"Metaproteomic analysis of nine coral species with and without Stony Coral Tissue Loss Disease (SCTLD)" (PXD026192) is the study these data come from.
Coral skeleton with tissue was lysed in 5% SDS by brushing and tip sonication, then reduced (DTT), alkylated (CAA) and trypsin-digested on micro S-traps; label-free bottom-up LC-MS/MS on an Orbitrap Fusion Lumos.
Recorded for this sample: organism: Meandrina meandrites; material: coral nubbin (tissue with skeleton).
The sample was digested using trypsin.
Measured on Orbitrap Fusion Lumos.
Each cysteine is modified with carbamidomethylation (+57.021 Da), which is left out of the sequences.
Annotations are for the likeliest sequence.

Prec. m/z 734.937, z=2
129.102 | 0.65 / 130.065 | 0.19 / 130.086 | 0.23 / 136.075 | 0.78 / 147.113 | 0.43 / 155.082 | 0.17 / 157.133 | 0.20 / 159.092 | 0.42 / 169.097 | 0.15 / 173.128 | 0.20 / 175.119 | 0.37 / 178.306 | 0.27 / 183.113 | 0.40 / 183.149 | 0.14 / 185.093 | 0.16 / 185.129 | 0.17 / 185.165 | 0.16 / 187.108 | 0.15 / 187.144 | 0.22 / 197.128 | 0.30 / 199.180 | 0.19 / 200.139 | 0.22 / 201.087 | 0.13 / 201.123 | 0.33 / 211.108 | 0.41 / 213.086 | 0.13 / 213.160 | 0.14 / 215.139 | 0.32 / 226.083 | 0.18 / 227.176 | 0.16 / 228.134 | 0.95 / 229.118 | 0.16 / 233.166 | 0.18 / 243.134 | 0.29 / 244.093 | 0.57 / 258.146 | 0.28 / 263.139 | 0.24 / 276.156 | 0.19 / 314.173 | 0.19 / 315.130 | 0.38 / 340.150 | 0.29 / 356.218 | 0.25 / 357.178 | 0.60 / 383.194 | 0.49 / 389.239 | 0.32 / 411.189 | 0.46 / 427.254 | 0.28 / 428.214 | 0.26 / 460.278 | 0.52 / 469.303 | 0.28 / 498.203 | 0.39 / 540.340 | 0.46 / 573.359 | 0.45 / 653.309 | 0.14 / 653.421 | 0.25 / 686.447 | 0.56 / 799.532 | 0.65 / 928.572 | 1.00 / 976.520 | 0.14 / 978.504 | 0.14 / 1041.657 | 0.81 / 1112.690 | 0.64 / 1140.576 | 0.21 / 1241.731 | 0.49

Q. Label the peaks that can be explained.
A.
m/z 147.11: y1+
m/z 276.16: y2+
m/z 389.24: y3+
m/z 460.28: y4+
m/z 573.36: y5+
m/z 686.45: y6+
m/z 799.53: y7+
m/z 928.57: y8+
m/z 1041.66: y9+
m/z 1112.69: y10+
m/z 1241.73: y11+
m/z 228.13: b2+
m/z 357.18: b3+
m/z 428.21: b4+
m/z 129.10: y1-H2O+
m/z 130.09: y1-NH3+
m/z 258.15: y2-H2O+
m/z 211.11: b2-NH3+
m/z 340.15: b3-NH3+
m/z 411.19: b4-NH3+
m/z 653.31: b6-NH3+
m/z 200.14: a2+
m/z 157.13: AL-CO internal
m/z 185.13: AL internal
m/z 199.18: IL-CO internal
m/z 201.09: EA internal
m/z 215.14: LE-CO internal
m/z 226.08: NE-H2O internal
m/z 227.18: IL internal
m/z 243.13: LE internal
m/z 244.09: NE internal
m/z 314.17: EAL internal
m/z 315.13: NEA internal
m/z 356.22: LEI internal
m/z 427.25: ALEI internal
m/z 469.30: LEIL internal

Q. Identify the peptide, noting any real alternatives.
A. LNEALEILLALEK
Match probability: 99%
Runners-up: none close